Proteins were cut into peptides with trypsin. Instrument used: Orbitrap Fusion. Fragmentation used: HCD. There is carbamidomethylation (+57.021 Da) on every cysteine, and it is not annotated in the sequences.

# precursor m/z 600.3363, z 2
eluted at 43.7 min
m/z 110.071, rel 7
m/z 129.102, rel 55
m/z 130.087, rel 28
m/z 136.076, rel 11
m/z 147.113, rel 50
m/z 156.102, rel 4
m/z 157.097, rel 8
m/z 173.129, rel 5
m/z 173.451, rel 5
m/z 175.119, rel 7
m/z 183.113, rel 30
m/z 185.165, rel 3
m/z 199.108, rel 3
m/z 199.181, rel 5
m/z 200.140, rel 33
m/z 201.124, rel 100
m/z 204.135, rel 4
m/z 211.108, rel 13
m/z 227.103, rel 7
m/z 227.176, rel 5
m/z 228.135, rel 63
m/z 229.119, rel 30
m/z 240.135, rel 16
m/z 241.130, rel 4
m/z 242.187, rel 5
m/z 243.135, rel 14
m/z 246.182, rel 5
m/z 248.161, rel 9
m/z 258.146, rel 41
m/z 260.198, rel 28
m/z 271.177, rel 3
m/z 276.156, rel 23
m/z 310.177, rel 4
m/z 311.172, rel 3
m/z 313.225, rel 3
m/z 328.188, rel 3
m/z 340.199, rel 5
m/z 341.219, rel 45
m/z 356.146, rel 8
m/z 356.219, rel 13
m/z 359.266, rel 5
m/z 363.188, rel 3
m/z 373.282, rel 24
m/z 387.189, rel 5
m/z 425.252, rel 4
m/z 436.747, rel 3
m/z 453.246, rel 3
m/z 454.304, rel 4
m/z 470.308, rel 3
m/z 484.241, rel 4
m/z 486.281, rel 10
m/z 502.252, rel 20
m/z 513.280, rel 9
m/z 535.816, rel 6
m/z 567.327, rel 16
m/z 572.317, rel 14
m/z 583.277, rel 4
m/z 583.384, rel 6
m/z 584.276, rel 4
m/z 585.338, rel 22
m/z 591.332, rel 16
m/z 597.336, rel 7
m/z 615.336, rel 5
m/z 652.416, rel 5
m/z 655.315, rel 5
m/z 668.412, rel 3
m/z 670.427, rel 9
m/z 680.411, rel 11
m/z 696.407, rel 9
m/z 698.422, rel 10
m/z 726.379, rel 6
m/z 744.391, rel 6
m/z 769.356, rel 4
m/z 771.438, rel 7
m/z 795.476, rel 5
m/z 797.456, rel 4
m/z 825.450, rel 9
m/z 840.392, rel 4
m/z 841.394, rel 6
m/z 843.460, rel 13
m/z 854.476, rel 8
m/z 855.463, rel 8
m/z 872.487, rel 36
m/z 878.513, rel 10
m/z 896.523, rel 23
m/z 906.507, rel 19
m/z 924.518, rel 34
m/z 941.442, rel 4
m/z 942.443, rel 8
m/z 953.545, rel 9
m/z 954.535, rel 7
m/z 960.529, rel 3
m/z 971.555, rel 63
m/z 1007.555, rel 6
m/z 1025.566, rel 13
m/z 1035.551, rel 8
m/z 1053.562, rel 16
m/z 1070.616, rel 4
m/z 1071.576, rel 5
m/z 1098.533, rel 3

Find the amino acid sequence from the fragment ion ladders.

Converting the precursor at m/z 600.3363 (2+) to neutral mass gives 1198.658 Da.

Starting from water plus a proton (19.018), the y series reads from the C-terminus:
y1 147.113: +128.095 = K
y2 276.156: +129.043 = E
y4 502.252: +226.096 = a gap that could be E + P
y5 615.336: +113.084 = L/I
y6 771.438: +156.102 = R
y7 872.487: +101.049 = T
y8 971.555: +99.068 = V
y9 1070.616: +99.061 = V
Spacing between the final y ion and MH+: 129.05 = E

In the b series, reading runs from the N-terminus and begins at a proton (1.007):
b2 229.119: +228.112 = a gap that could be D + L/I, or E + V, or M + P
b3 328.188: +99.069 = V
b5 585.338: +257.150 = a gap that could be E + K, or R + T
b6 698.422: +113.084 = L/I
b7 795.476: +97.054 = P
b8 924.518: +129.042 = E
b9 1053.562: +129.044 = E
The gap from the last b ion to the whole peptide (MH+, less water) is 128.09, which corresponds to K

With a calculated mass of 1198.656 Da, EVVTRLPEEK is the matched peptide. The mass differences alone cannot distinguish L from I.

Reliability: 99%
Peak annotations: [(129.10, "y1-H2O+"), (130.09, "y1-NH3+"), (147.11, "y1+"), (199.11, "internal PE-CO"), (201.12, "a2+"), (211.11, "b2-H2O+"), (227.10, "internal PE"), (229.12, "b2+"), (258.15, "y2-H2O+"), (276.16, "y2+"), (310.18, "b3-H2O+"), (328.19, "b3+"), (356.15, "internal PEE"), (387.19, "y3-H2O+"), (436.75, "y7++"), (470.31, "internal VTRL"), (484.24, "y4-H2O+"), (486.28, "y8++"), (502.25, "y4+"), (535.82, "y9++"), (567.33, "b5-H2O+"), (585.34, "b5+"), (591.33, "prec-H2O++"), (615.34, "y5+"), (670.43, "a6+"), (680.41, "b6-H2O+"), (698.42, "b6+"), (771.44, "y6+"), (795.48, "b7+"), (854.48, "y7-H2O+"), (855.46, "y7-NH3+"), (872.49, "y7+"), (896.52, "a8+"), (906.51, "b8-H2O+"), (924.52, "b8+"), (953.55, "y8-H2O+"), (954.54, "y8-NH3+"), (971.56, "y8+"), (1025.57, "a9+"), (1035.55, "b9-H2O+"), (1053.56, "b9+"), (1070.62, "y9+")]